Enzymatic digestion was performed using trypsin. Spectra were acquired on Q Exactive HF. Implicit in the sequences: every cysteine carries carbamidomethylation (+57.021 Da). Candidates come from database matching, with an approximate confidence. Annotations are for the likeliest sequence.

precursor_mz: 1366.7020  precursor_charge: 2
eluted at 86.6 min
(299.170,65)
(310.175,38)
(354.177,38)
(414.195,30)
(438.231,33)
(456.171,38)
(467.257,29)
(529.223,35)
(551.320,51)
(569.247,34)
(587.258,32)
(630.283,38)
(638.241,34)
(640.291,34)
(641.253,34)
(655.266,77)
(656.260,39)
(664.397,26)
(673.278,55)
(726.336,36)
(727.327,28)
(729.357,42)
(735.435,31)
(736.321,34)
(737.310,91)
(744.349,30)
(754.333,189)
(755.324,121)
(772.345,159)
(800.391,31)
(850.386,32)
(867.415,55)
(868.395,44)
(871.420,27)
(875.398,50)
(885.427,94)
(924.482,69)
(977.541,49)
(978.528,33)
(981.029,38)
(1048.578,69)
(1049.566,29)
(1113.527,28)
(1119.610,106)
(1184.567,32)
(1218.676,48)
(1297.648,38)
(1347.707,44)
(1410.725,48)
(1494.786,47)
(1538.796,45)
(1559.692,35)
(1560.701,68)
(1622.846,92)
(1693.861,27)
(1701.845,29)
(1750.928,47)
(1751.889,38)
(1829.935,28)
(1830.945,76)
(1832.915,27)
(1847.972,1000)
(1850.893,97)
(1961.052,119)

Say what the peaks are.
310.175: y2 +YK | 438.231: y3 +Q | 551.320: y4 +L | 664.397: y5 +L | 735.435: y6 +A | 977.541: y8 +NQ | 1048.578: y9 +A | 1119.610: y10 +A | 1218.676: y11 +V | 1347.707: y12 +E | 1494.786: y13 +F | 1622.846: y15 +GA | 1693.861: y16 +A | 1750.928: y17 +G | 1847.972: y18 +P | 924.482: y18(2+) | 1961.052: y19 +I | 981.029: y19(2+) | 299.170: b3 +NAI | 414.195: b4 +D | 529.223: b5 +D | 673.278: b7 +GS | 772.345: b8 +V | 885.427: b9 +I | 1829.935: y18-H2O | 1830.945: y18-NH3 | 655.266: b7-H2O | 656.260: b7-NH3 | 754.333: b8-H2O | 755.324: b8-NH3 | 867.415: b9-H2O | 868.395: b9-NH3 | 744.349: a8 | 354.177: internal PGAGA

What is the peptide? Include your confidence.
1) NAIDDGSVIPGAGAFEVAANQALLQYK (99%)

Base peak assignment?
You are looking at y18 at m/z 1847.972, which corresponds to the last 18 residues (PGAGAFEVAANQALLQYK), charge 1+.

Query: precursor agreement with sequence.
Against the calculated m/z of 1366.6981, the error is +2.8 ppm.

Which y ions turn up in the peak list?
y2, y3, y4, y5, y6, y8, y9, y10, y11, y12, y13, y15, y16, y17, y18 and y19.

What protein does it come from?
T-complex protein 1 subunit zeta (100116924, A0A7M7G7V0), residues 400 to 426.